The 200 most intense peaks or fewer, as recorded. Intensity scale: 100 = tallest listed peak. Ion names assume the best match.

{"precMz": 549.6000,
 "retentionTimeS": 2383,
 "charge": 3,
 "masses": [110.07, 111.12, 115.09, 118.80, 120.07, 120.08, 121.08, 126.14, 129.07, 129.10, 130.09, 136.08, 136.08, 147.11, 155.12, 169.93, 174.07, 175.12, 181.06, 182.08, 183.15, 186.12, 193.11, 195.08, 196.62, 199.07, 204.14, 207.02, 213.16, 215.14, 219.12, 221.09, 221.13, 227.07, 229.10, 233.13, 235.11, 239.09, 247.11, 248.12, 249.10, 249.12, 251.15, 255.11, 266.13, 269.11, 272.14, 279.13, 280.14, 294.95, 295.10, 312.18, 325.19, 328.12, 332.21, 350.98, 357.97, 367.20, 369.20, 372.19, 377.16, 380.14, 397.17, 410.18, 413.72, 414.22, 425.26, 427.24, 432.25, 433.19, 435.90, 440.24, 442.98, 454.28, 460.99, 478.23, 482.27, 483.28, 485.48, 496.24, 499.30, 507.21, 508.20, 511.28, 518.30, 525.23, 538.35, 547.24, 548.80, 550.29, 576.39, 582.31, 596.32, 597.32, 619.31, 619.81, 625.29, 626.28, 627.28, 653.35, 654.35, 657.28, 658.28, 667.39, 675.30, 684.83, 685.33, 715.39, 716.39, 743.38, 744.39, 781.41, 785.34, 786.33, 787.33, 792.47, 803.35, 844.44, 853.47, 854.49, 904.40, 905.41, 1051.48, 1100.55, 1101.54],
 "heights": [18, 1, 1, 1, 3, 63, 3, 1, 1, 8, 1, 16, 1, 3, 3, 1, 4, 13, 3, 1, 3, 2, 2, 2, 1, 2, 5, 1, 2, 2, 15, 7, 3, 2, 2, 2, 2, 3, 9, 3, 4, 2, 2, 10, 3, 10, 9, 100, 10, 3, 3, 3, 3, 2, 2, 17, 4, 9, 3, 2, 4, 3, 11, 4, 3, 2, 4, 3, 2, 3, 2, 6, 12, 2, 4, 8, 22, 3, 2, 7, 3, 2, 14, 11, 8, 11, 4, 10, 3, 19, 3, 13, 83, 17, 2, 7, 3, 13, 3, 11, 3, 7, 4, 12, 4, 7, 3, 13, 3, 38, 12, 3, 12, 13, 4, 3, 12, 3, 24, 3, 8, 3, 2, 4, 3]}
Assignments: 110.07 is imm. H | 120.08 is imm. F | 121.08 is imm. F 13C | 136.08 is imm. Y | 182.08 is y1+ | 221.13 is FT-CO internal | 229.10 is MP internal | 233.13 is b4-NH3++ | 249.12 is FT internal | 255.11 is b2-NH3+ | 266.13 is QH internal | 269.11 is HM internal | 272.14 is b2+ | 279.13 is y2+ | 280.14 is y2+ 13C | 325.19 is PIN internal | 372.19 is b6++ | 397.17 is QHM internal | 410.18 is y3+ | 413.72 is b7-H2O++ | 454.28 is a4+ | 478.23 is b8-NH3++ | 482.27 is b4+ | 483.28 is b4+ 13C | 525.23 is QQHM internal | 547.24 is y4+ | 596.32 is b5+ | 597.32 is b5+ 13C | 619.31 is b10++ | 658.28 is y5-NH3+ | 675.30 is y5+ | 684.83 is b11++ | 685.33 is b11++ 13C | 715.39 is a6+ | 716.39 is a6+ 13C | 743.38 is b6+ | 744.39 is b6+ 13C | 786.33 is y6-NH3+ | 787.33 is y6-NH3+ 13C | 803.35 is y6+ | 844.44 is b7+ | 904.40 is y7+ | 905.41 is y7+ 13C | 1051.48 is y8+ | 1100.55 is b9+ | 1101.54 is b9+ 13C
Peptide call: DRPINFTQQHMPY
Match confidence: near certain, 99%
Elemental formula: C73H107N21O21S
Calculated monoisotopic mass: 1645.7671 Da
Intensity explained: 58%
Protein match: Sentrin-specific protease 1 (SENP1, Q9P0U3)
Location: 617-629
Precursor neutral mass: 1645.778 Da
Stretches of unproven order: D1-R2, P3-I4

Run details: Source organism: Homo sapiens. Fragmented using HCD.